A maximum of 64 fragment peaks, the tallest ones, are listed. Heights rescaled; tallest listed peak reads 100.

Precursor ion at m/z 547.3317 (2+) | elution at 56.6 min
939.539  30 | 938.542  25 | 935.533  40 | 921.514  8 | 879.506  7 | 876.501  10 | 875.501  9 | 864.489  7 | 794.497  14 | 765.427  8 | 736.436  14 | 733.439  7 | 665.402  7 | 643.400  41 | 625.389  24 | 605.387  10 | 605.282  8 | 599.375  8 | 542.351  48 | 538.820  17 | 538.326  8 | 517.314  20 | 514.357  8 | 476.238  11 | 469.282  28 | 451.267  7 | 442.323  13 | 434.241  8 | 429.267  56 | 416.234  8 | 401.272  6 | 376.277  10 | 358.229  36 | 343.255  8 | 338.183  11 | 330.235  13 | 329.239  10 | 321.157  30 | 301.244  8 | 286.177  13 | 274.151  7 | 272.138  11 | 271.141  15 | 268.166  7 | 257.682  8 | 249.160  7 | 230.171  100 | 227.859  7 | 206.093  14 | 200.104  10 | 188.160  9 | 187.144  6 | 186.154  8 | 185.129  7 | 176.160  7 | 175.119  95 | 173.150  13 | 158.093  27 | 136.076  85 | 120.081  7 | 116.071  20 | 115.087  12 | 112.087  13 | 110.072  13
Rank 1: (+229.16)-QAITLYR
Estimated confidence: almost certain
Lower-ranked matches: none
Modifications: a TMT 6/10/11-plex tag on the N-terminus; Chemical formula: C47[13C]4H85N12[15N]O13; Protein match: LYR motif-containing protein 4 homolog (bcn92, O46098); Residues: 6-12; Taxon: Drosophila melanogaster; Measured neutral mass: 1092.649 Da; Residues the ladder does not order: none
Fragment assignments:
939.539  30 [?] | 938.542  25 [?] | 935.533  40 [?] | 921.514  8 [?] | 879.506  7 [?] | 876.501  10 [?] | 875.501  9 [?] | 864.489  7 [?] | 794.497  14 [?] | 765.427  8 [?] | 736.436  14 [y6] | 733.439  7 [?] | 665.402  7 [y5] | 643.400  41 [b4] | 625.389  24 [b4-18] | 605.387  10 [?] | 605.282  8 [?] | 599.375  8 [?] | 542.351  48 [b3] | 538.820  17 [prec-17^2] | 538.326  8 [prec-18^2] | 517.314  20 [?] | 514.357  8 [a3] | 476.238  11 [?] | 469.282  28 [?] | 451.267  7 [y3] | 442.323  13 [?] | 434.241  8 [y3-17] | 429.267  56 [b2] | 416.234  8 [?] | 401.272  6 [a2] | 376.277  10 [?] | 358.229  36 [b1] | 343.255  8 [?] | 338.183  11 [y2] | 330.235  13 [a1] | 329.239  10 [?] | 321.157  30 [y2-17] | 301.244  8 [?] | 286.177  13 [int(AIT)] | 274.151  7 [?] | 272.138  11 [?] | 271.141  15 [?] | 268.166  7 [int(AIT-18)] | 257.682  8 [?] | 249.160  7 [?] | 230.171  100 [cleaved tag] | 227.859  7 [?] | 206.093  14 [?] | 200.104  10 [?] | 188.160  9 [?] | 187.144  6 [?] | 186.154  8 [?] | 185.129  7 [int(AI)] | 176.160  7 [?] | 175.119  95 [y1] | 173.150  13 [?] | 158.093  27 [y1-17] | 136.076  85 [imm Y] | 120.081  7 [?] | 116.071  20 [?] | 115.087  12 [?] | 112.087  13 [imm R-17] | 110.072  13 [?]

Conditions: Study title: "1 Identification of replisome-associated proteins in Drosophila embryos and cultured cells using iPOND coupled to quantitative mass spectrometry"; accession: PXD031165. The sample originates from Drosophila melanogaster. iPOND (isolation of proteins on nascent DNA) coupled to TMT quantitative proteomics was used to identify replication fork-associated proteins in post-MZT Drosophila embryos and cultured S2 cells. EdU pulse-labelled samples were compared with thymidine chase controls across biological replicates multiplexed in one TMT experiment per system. Experimental condition: extract: iPOND streptavidin pull-down of EdU-labelled nascent chromatin; multiplexed conditions: EdU pulse and thymidine chase replicates. The peptides come from proteins digested with trypsin. The fragmentation method was HCD.